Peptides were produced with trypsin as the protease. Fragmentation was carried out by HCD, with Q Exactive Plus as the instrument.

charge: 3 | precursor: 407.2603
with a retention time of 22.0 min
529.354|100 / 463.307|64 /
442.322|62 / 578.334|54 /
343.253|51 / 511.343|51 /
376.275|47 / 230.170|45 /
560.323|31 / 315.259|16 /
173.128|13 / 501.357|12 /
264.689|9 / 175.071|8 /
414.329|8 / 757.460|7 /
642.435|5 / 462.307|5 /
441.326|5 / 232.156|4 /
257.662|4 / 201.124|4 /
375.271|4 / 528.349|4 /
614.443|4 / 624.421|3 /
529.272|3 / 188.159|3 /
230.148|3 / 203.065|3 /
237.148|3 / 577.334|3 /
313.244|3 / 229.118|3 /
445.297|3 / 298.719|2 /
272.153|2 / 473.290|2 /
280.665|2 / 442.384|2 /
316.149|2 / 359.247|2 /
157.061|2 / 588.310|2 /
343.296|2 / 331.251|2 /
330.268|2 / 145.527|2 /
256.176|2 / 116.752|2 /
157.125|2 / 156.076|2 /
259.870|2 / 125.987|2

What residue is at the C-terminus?
Lysine [K].

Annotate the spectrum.
y1 +K(tmt) 376.275 | y2 +S 463.307 | y2^2 232.156 | y3 +D 578.334 | b1 +(tmt)-L 343.253 | b2 +V 442.322 | b3 +S 529.354 | b4 +I 642.435 | b5 +D 757.460 | y1-NH3 359.247 | y2-H2O 445.297 | y3-H2O 560.323 | y3-H2O^2 280.665 | b3-H2O 511.343 | b4-H2O 624.421 | a1 315.259 | a2 414.329 | a3 501.357 | a4 614.443 | int(SI-CO) 173.128 | int(DS-CO) 175.071 | int(SI) 201.124 | int(DS) 203.065 | int(ID) 229.118 | int(SID) 316.149 | whole tag 230.170

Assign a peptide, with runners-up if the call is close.
1) (tmt)-LVSIDSK(tmt)	0.98

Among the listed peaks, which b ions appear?
b1, b2, b3, b4 and b5.